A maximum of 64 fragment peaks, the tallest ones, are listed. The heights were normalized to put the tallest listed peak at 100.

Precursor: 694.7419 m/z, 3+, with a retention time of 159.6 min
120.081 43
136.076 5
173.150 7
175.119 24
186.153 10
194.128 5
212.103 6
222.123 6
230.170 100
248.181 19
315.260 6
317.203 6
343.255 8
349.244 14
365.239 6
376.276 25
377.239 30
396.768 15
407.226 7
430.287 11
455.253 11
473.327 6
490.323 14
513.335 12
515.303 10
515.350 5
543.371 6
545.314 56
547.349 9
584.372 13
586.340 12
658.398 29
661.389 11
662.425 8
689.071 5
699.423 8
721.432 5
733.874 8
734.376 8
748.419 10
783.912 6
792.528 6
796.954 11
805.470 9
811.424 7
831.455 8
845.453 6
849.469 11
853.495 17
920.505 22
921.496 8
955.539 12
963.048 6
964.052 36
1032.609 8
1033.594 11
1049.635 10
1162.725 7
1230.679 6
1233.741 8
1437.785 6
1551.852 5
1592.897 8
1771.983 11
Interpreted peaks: y1 = 175.119, y4 = 792.528, y4²⁺ = 396.768, y6 = 1049.635, y7 = 1162.725, y12 = 1592.897, y12²⁺ = 796.954, y13²⁺ = 853.495, b1 = 377.239, b2 = 490.323, b3 = 547.349, b4 = 661.389, b5 = 748.419, b6 = 849.469, b7 = 920.505, b8 = 1033.594, y2-NH3 = 515.350, y3-NH3 = 662.425, y6-NH3 = 1032.609, b6-H2O = 831.455, a1 = 349.244, prec-NH3³⁺ = 689.071, imm(F) = 120.081, cleaved tag = 230.170
Candidate: (+229.16)-FIGNSTAIQELFK(+229.16)R 99%
Theoretical neutral mass: 2081.2039 Da | Error: -0.0 ppm | Share of listed intensity explained: 48% | Bond coverage: 10 of 13 | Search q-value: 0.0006 | Stretches of unproven order: Q9-E10, L11-K13

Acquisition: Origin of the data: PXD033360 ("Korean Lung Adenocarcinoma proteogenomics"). The specimen is from Homo sapiens. Sample conditions: material: lung tissue; clinical group: never-smoker lung adenocarcinoma without EGFR or ALK alteration; extract: tryptic peptides, high-pH reversed-phase fraction, global proteome; fraction: 3. The proteins were cleaved with trypsin. Precursors were fragmented using HCD; instrument: Q Exactive.